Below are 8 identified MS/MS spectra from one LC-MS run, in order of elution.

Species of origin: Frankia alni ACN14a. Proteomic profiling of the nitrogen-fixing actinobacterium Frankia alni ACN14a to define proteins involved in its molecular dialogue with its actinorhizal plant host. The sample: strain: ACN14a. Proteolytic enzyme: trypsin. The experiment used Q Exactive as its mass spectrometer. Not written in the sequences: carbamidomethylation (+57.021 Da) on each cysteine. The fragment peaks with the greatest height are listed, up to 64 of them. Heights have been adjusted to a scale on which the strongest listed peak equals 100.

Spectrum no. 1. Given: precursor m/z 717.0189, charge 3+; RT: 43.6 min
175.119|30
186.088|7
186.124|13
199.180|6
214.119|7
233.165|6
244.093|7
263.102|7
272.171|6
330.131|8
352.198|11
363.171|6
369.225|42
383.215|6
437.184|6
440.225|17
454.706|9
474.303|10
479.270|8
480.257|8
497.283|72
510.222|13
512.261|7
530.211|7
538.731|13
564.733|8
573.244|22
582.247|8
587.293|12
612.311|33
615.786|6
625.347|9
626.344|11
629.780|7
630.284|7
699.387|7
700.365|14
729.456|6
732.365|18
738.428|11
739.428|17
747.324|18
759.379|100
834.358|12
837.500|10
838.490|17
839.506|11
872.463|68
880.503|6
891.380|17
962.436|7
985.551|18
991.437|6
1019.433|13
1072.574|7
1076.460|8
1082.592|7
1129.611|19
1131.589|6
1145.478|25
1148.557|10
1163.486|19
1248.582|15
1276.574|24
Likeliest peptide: RPADFCSGQGSLIFDQPPR as its M+1 isotope
Probability correct: 99%
Lower-ranked matches: n/a
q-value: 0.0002
From protein: Cytochrome P450 (FRAAL5275, Q0RF43)
Species: Frankia alni
Assigned peaks:
175.119|30 <y1+>
186.088|7 <int. GQ>
186.124|13 <none>
199.180|6 <none>
214.119|7 <none>
233.165|6 <none>
244.093|7 <int. DQ>
263.102|7 <int. DF>
272.171|6 <y2+>
330.131|8 <none>
352.198|11 <y3-NH3+>
363.171|6 <none>
369.225|42 <y3+>
383.215|6 <none>
437.184|6 <b8-H2O++>
440.225|17 <b4+>
454.706|9 <none>
474.303|10 <none>
479.270|8 <y4-H2O+>
480.257|8 <y4-NH3+>
497.283|72 <y4+>
510.222|13 <b9++>
512.261|7 <none>
530.211|7 <none>
538.731|13 <b10++>
564.733|8 <none>
573.244|22 <b11-H2O++>
582.247|8 <b11++>
587.293|12 <b5+>
612.311|33 <y5+>
615.786|6 <none>
625.347|9 <none>
626.344|11 <none>
629.780|7 <b12-H2O++>
630.284|7 <b12-NH3++>
699.387|7 <none>
700.365|14 <none>
729.456|6 <none>
732.365|18 <none>
738.428|11 <none>
739.428|17 <none>
747.324|18 <b6+>
759.379|100 <y6+>
834.358|12 <b7+>
837.500|10 <none>
838.490|17 <none>
839.506|11 <none>
872.463|68 <y7+>
880.503|6 <none>
891.380|17 <b8+>
962.436|7 <none>
985.551|18 <y8+>
991.437|6 <a9+>
1019.433|13 <b9+>
1072.574|7 <y9+>
1076.460|8 <b10+>
1082.592|7 <none>
1129.611|19 <y10+>
1131.589|6 <none>
1145.478|25 <b11-H2O+>
1148.557|10 <none>
1163.486|19 <b11+>
1248.582|15 <a12+>
1276.574|24 <b12+>

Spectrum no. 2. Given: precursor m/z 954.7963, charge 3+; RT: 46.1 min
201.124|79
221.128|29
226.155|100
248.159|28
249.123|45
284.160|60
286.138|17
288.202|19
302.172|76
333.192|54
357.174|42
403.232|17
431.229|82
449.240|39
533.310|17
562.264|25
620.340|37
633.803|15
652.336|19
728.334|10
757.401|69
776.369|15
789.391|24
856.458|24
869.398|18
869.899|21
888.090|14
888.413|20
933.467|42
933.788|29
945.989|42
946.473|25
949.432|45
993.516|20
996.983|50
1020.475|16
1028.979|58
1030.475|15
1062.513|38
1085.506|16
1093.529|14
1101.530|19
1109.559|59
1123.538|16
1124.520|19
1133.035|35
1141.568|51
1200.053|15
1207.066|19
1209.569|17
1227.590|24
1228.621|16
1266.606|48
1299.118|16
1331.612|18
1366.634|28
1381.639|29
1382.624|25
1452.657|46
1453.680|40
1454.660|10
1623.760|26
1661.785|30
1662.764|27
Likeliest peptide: TVTFMPKPLFEDNGSGM[Oxidation]HVHSSLWK as its M+1 isotope
Probability correct: 99%
Lower-ranked matches: n/a
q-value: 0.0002
From protein: Glutamine synthetase (glnA, Q0RFE4)
Species: Frankia alni
Assigned peaks:
201.124|79 <b2+>
221.128|29 <int. TF-CO>
226.155|100 <int. PK>
248.159|28 <none>
249.123|45 <int. TF>
284.160|60 <b3-H2O+>
286.138|17 <none>
288.202|19 <none>
302.172|76 <b3+>
333.192|54 <y2+>
357.174|42 <none>
403.232|17 <none>
431.229|82 <b4-H2O+>
449.240|39 <b4+>
533.310|17 <y4+>
562.264|25 <b5-H2O+>
620.340|37 <y5+>
633.803|15 <y11-H2O++>
652.336|19 <none>
728.334|10 <y13++>
757.401|69 <y6+>
776.369|15 <none>
789.391|24 <b14++>
856.458|24 <y7+>
869.398|18 <none>
869.899|21 <none>
888.090|14 <none>
888.413|20 <none>
933.467|42 <none>
933.788|29 <none>
945.989|42 <none>
946.473|25 <none>
949.432|45 <none>
993.516|20 <y8+>
996.983|50 <y18-CH4SO++>
1020.475|16 <y18-NH3++>
1028.979|58 <y18++>
1030.475|15 <none>
1062.513|38 <none>
1085.506|16 <none>
1093.529|14 <none>
1101.530|19 <none>
1109.559|59 <y20-CH4SO++>
1123.538|16 <y9-NH3+>
1124.520|19 <none>
1133.035|35 <y20-NH3++>
1141.568|51 <y20++>
1200.053|15 <b22-NH3++>
1207.066|19 <y21++>
1209.569|17 <none>
1227.590|24 <none>
1228.621|16 <none>
1266.606|48 <y11-H2O+>
1299.118|16 <none>
1331.612|18 <none>
1366.634|28 <none>
1381.639|29 <none>
1382.624|25 <none>
1452.657|46 <none>
1453.680|40 <none>
1454.660|10 <none>
1623.760|26 <none>
1661.785|30 <none>
1662.764|27 <none>

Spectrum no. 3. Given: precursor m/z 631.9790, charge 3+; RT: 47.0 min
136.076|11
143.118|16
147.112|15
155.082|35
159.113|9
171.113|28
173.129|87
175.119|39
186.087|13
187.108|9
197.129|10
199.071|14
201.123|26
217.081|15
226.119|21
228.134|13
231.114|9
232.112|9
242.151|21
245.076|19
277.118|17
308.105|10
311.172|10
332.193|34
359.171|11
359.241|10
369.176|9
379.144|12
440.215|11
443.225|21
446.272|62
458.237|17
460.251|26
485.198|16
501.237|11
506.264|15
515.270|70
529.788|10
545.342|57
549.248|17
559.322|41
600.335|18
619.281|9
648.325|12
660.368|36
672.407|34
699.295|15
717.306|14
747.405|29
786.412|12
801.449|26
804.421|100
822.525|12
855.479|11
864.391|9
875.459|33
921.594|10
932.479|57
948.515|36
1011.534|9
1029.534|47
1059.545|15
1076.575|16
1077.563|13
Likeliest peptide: VAAFCVSEPGAGSDVSALR as its M+1 isotope
Probability correct: 99%
Lower-ranked matches: n/a
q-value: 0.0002
From protein: Acyl-CoA dehydrogenase (FRAAL1585, Q0RQD5)
Species: Frankia alni
Assigned peaks:
136.076|11 <none>
143.118|16 <a2+>
147.112|15 <none>
155.082|35 <int. PG>
159.113|9 <int. VS-CO>
171.113|28 <b2+>
173.129|87 <none>
175.119|39 <y1+>
186.087|13 <int. GAG>
187.108|9 <int. VS>
197.129|10 <none>
199.071|14 <int. SE-H2O>
201.123|26 <none>
217.081|15 <int. SE>
226.119|21 <int. PGA>
228.134|13 <none>
231.114|9 <none>
232.112|9 <none>
242.151|21 <b3+>
245.076|19 <none>
277.118|17 <none>
308.105|10 <int. FC>
311.172|10 <none>
332.193|34 <none>
359.171|11 <none>
359.241|10 <y3+>
369.176|9 <none>
379.144|12 <int. AFC>
440.215|11 <none>
443.225|21 <none>
446.272|62 <y4+>
458.237|17 <none>
460.251|26 <none>
485.198|16 <int. PGAGSD>
501.237|11 <none>
506.264|15 <y11-H2O++>
515.270|70 <y11++>
529.788|10 <none>
545.342|57 <y5+>
549.248|17 <b5+>
559.322|41 <none>
600.335|18 <none>
619.281|9 <none>
648.325|12 <none>
660.368|36 <y6+>
672.407|34 <none>
699.295|15 <none>
717.306|14 <none>
747.405|29 <y7+>
786.412|12 <y8-H2O+>
801.449|26 <none>
804.421|100 <y8+>
822.525|12 <none>
855.479|11 <none>
864.391|9 <b8+>
875.459|33 <y9+>
921.594|10 <none>
932.479|57 <y10+>
948.515|36 <none>
1011.534|9 <none>
1029.534|47 <y11+>
1059.545|15 <none>
1076.575|16 <none>
1077.563|13 <none>

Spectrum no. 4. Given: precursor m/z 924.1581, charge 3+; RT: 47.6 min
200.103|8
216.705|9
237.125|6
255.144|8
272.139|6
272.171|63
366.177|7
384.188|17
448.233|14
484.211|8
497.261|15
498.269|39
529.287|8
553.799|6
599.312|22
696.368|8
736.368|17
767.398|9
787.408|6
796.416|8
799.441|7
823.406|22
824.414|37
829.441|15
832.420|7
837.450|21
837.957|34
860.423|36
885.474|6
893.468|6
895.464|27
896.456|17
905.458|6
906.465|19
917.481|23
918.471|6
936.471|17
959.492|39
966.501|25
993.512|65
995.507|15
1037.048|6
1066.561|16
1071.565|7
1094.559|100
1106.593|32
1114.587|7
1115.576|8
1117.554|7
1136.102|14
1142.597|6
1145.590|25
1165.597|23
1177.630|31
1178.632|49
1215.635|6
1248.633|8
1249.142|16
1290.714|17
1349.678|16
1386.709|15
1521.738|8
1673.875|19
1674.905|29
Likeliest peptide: DRPDLVAGAAQPGTQLALGLSHTPEPR as its M+3 isotope
Probability correct: 98%
Lower-ranked matches: n/a
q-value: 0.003
From protein: Calcineurin-like phosphoesterase domain-containing protein (FRAAL6544, Q0RBL7)
Species: Frankia alni
Assigned peaks:
200.103|8 <int. AQ>
216.705|9 <none>
237.125|6 <none>
255.144|8 <y2-NH3+>
272.139|6 <b2+>
272.171|63 <y2+>
366.177|7 <none>
384.188|17 <y3-NH3+>
448.233|14 <b9++>
484.211|8 <b4+>
497.261|15 <y9++>
498.269|39 <y4+>
529.287|8 <none>
553.799|6 <y10++>
599.312|22 <y5+>
696.368|8 <b6+>
736.368|17 <y6+>
767.398|9 <b7+>
787.408|6 <b16-NH3++>
796.416|8 <none>
799.441|7 <none>
823.406|22 <y7+>
824.414|37 <b8+>
829.441|15 <none>
832.420|7 <none>
837.450|21 <y16++>
837.957|34 <y16++ isotope>
860.423|36 <none>
885.474|6 <none>
893.468|6 <none>
895.464|27 <b9+>
896.456|17 <none>
905.458|6 <none>
906.465|19 <none>
917.481|23 <parent-NH3+++>
918.471|6 <y8-H2O+>
936.471|17 <none>
959.492|39 <none>
966.501|25 <b10+>
993.512|65 <y9+>
995.507|15 <none>
1037.048|6 <none>
1066.561|16 <a11+>
1071.565|7 <none>
1094.559|100 <b11+>
1106.593|32 <y10+>
1114.587|7 <none>
1115.576|8 <none>
1117.554|7 <none>
1136.102|14 <none>
1142.597|6 <none>
1145.590|25 <none>
1165.597|23 <none>
1177.630|31 <y11+>
1178.632|49 <y11+ isotope>
1215.635|6 <none>
1248.633|8 <b13+>
1249.142|16 <none>
1290.714|17 <y12+>
1349.678|16 <b14+>
1386.709|15 <none>
1521.738|8 <none>
1673.875|19 <y16+>
1674.905|29 <none>

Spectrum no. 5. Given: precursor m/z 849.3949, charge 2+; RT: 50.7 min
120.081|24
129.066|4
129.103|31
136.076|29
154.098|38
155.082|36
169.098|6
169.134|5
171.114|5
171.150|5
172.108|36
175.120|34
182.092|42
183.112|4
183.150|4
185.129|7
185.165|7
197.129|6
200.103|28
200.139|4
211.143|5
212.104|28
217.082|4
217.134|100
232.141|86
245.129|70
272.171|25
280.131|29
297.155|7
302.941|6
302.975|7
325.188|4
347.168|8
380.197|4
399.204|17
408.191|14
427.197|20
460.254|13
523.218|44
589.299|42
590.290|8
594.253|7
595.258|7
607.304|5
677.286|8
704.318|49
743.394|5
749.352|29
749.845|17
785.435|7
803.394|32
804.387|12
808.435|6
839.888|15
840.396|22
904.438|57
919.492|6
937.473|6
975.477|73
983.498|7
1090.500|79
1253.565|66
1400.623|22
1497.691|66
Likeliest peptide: QAPFYDATVDEIDGR as its M+1 isotope
Probability correct: 99%
Lower-ranked matches: n/a
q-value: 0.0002
From protein: 8-amino-7-oxononanoate synthase (FRAAL5974, Q0RD74)
Species: Frankia alni
Assigned peaks:
120.081|24 <immonium F>
129.066|4 <none>
129.103|31 <none>
136.076|29 <immonium Y>
154.098|38 <none>
155.082|36 <none>
169.098|6 <int. AP>
169.134|5 <none>
171.114|5 <none>
171.150|5 <none>
172.108|36 <a2+>
175.120|34 <y1+>
182.092|42 <b2-H2O+>
183.112|4 <none>
183.150|4 <none>
185.129|7 <none>
185.165|7 <none>
197.129|6 <none>
200.103|28 <b2+>
200.139|4 <none>
211.143|5 <none>
212.104|28 <none>
217.082|4 <none>
217.134|100 <int. PF-CO>
232.141|86 <y2+>
245.129|70 <int. PF>
272.171|25 <none>
280.131|29 <b3-NH3+>
297.155|7 <b3+>
302.941|6 <none>
302.975|7 <none>
325.188|4 <none>
347.168|8 <y3+>
380.197|4 <none>
399.204|17 <none>
408.191|14 <int. PFY>
427.197|20 <b4-NH3+>
460.254|13 <y4+>
523.218|44 <int. PFYD>
589.299|42 <y5+>
590.290|8 <none>
594.253|7 <int. PFYDA>
595.258|7 <int. PFYDA isotope>
607.304|5 <none>
677.286|8 <none>
704.318|49 <y6+>
743.394|5 <none>
749.352|29 <y13++>
749.845|17 <none>
785.435|7 <none>
803.394|32 <y7+>
804.387|12 <none>
808.435|6 <none>
839.888|15 <parent-H2O++>
840.396|22 <parent-NH3++>
904.438|57 <y8+>
919.492|6 <none>
937.473|6 <none>
975.477|73 <y9+>
983.498|7 <none>
1090.500|79 <y10+>
1253.565|66 <y11+>
1400.623|22 <y12+>
1497.691|66 <y13+>

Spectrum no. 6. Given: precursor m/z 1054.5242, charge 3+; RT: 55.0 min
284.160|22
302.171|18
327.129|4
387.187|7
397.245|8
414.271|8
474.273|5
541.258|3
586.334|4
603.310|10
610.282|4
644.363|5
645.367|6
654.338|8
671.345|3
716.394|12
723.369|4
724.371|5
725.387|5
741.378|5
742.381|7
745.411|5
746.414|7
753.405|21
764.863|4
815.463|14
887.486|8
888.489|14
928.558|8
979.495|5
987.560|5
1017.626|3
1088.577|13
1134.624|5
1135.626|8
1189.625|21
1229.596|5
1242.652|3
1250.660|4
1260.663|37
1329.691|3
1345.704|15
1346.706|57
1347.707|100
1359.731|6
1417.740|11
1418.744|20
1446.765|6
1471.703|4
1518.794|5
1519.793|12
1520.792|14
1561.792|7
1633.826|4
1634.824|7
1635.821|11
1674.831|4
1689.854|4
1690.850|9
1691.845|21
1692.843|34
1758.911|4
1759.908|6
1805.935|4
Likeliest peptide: AGFAAVHVPESYGGQGADSVATCIVIEEVAR as its M+1 isotope
Probability correct: 99%
Lower-ranked matches: n/a
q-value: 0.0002
From protein: Probable acyl-CoA dehydrogenase fadE25 (FRAAL1982, Q0RPA1)
Species: Frankia alni
Assigned peaks:
284.160|22 <none>
302.171|18 <none>
327.129|4 <none>
387.187|7 <none>
397.245|8 <none>
414.271|8 <none>
474.273|5 <y4+>
541.258|3 <none>
586.334|4 <none>
603.310|10 <y5+>
610.282|4 <none>
644.363|5 <none>
645.367|6 <none>
654.338|8 <b7+>
671.345|3 <none>
716.394|12 <y6+>
723.369|4 <none>
724.371|5 <none>
725.387|5 <none>
741.378|5 <none>
742.381|7 <none>
745.411|5 <none>
746.414|7 <none>
753.405|21 <b8+>
764.863|4 <b16++>
815.463|14 <y7+>
887.486|8 <none>
888.489|14 <none>
928.558|8 <none>
979.495|5 <b10+>
987.560|5 <none>
1017.626|3 <none>
1088.577|13 <y9+>
1134.624|5 <none>
1135.626|8 <none>
1189.625|21 <y10+>
1229.596|5 <b12+>
1242.652|3 <y11-H2O+>
1250.660|4 <none>
1260.663|37 <y11+>
1329.691|3 <none>
1345.704|15 <none>
1346.706|57 <none>
1347.707|100 <none>
1359.731|6 <y12+>
1417.740|11 <none>
1418.744|20 <none>
1446.765|6 <y13+>
1471.703|4 <b15+>
1518.794|5 <none>
1519.793|12 <none>
1520.792|14 <none>
1561.792|7 <y14+>
1633.826|4 <none>
1634.824|7 <none>
1635.821|11 <none>
1674.831|4 <none>
1689.854|4 <y16+>
1690.850|9 <y16+ isotope>
1691.845|21 <none>
1692.843|34 <none>
1758.911|4 <none>
1759.908|6 <none>
1805.935|4 <none>

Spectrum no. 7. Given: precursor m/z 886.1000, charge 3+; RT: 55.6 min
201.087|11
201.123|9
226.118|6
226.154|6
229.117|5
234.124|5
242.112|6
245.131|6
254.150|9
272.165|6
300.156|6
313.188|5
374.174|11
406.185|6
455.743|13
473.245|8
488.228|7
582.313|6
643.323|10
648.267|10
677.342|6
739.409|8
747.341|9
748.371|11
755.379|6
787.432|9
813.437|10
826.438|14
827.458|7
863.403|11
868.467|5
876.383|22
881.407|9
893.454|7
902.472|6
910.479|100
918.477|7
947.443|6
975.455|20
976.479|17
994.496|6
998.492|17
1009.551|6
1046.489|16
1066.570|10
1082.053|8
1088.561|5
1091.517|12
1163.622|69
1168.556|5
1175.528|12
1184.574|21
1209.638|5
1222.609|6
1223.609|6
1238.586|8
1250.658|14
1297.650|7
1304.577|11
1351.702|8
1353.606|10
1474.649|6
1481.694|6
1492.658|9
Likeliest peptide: GGRDFDVEVAEETSPGVPGLSFSFR as its M+1 isotope
Probability correct: 99%
Lower-ranked matches: n/a
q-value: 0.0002
From protein: Uncharacterized protein (FRAAL4517, Q0RH74)
Species: Frankia alni
Assigned peaks:
201.087|11 <int. AE>
201.123|9 <int. LS>
226.118|6 <none>
226.154|6 <none>
229.117|5 <int. VE>
234.124|5 <none>
242.112|6 <int. SPG>
245.131|6 <none>
254.150|9 <int. PGV>
272.165|6 <none>
300.156|6 <int. EVA>
313.188|5 <none>
374.174|11 <b7++>
406.185|6 <none>
455.743|13 <y8++>
473.245|8 <none>
488.228|7 <b9++>
582.313|6 <y11++>
643.323|10 <y5+>
648.267|10 <b6+>
677.342|6 <none>
739.409|8 <none>
747.341|9 <b7+>
748.371|11 <none>
755.379|6 <none>
787.432|9 <none>
813.437|10 <none>
826.438|14 <none>
827.458|7 <none>
863.403|11 <none>
868.467|5 <none>
876.383|22 <b8+>
881.407|9 <none>
893.454|7 <y8-NH3+>
902.472|6 <none>
910.479|100 <y8+>
918.477|7 <none>
947.443|6 <none>
975.455|20 <b9+>
976.479|17 <none>
994.496|6 <none>
998.492|17 <none>
1009.551|6 <y9+>
1046.489|16 <b10+>
1066.570|10 <y10+>
1082.053|8 <none>
1088.561|5 <none>
1091.517|12 <none>
1163.622|69 <y11+>
1168.556|5 <none>
1175.528|12 <b11+>
1184.574|21 <none>
1209.638|5 <none>
1222.609|6 <none>
1223.609|6 <none>
1238.586|8 <none>
1250.658|14 <y12+>
1297.650|7 <none>
1304.577|11 <b12+>
1351.702|8 <y13+>
1353.606|10 <none>
1474.649|6 <b14-H2O+>
1481.694|6 <none>
1492.658|9 <b14+>

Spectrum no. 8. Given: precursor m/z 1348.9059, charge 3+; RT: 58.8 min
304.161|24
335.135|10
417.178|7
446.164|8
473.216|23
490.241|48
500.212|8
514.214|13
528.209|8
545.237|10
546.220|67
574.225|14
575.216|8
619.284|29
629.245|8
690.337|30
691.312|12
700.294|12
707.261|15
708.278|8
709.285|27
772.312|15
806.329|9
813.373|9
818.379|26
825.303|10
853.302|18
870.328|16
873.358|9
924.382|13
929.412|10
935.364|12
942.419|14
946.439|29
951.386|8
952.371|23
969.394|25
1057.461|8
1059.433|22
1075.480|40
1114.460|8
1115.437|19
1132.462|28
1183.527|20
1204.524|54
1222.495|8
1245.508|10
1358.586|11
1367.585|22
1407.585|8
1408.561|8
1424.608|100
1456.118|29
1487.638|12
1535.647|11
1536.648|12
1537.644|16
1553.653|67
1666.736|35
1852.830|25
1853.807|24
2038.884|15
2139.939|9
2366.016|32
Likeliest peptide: YDEQGNYVYPEGFDPETGEWLEGYEEQQAEWER as its M+2 isotope
Probability correct: 99%
Lower-ranked matches: n/a
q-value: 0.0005
From protein: Small ribosomal subunit protein bS1 (rpsA, Q0RPU6)
Species: Frankia alni
Assigned peaks:
304.161|24 <y2+>
335.135|10 <int. GNY>
417.178|7 <int. GFDP>
446.164|8 <none>
473.216|23 <y3-NH3+>
490.241|48 <y3+>
500.212|8 <none>
514.214|13 <int. PETGE>
528.209|8 <none>
545.237|10 <none>
546.220|67 <int. PEGFD>
574.225|14 <none>
575.216|8 <b5-H2O+>
619.284|29 <y4+>
629.245|8 <none>
690.337|30 <none>
691.312|12 <none>
700.294|12 <int. PETGEW>
707.261|15 <b6+>
708.278|8 <none>
709.285|27 <none>
772.312|15 <none>
806.329|9 <none>
813.373|9 <none>
818.379|26 <y6+>
825.303|10 <none>
853.302|18 <b7-NH3+>
870.328|16 <b7+>
873.358|9 <none>
924.382|13 <none>
929.412|10 <y7-NH3+>
935.364|12 <none>
942.419|14 <none>
946.439|29 <y7+>
951.386|8 <b8-H2O+>
952.371|23 <b8-NH3+>
969.394|25 <b8+>
1057.461|8 <y8-H2O+>
1059.433|22 <none>
1075.480|40 <y8+>
1114.460|8 <b9-H2O+>
1115.437|19 <b9-NH3+>
1132.462|28 <b9+>
1183.527|20 <y19++>
1204.524|54 <y9+>
1222.495|8 <none>
1245.508|10 <none>
1358.586|11 <none>
1367.585|22 <y10+>
1407.585|8 <y23++>
1408.561|8 <none>
1424.608|100 <y11+>
1456.118|29 <y24++>
1487.638|12 <none>
1535.647|11 <y12-H2O+>
1536.648|12 <y12-H2O+ isotope>
1537.644|16 <y25++>
1553.653|67 <y12+>
1666.736|35 <y13+>
1852.830|25 <y14+>
1853.807|24 <none>
2038.884|15 <y16+>
2139.939|9 <y17+>
2366.016|32 <y19+>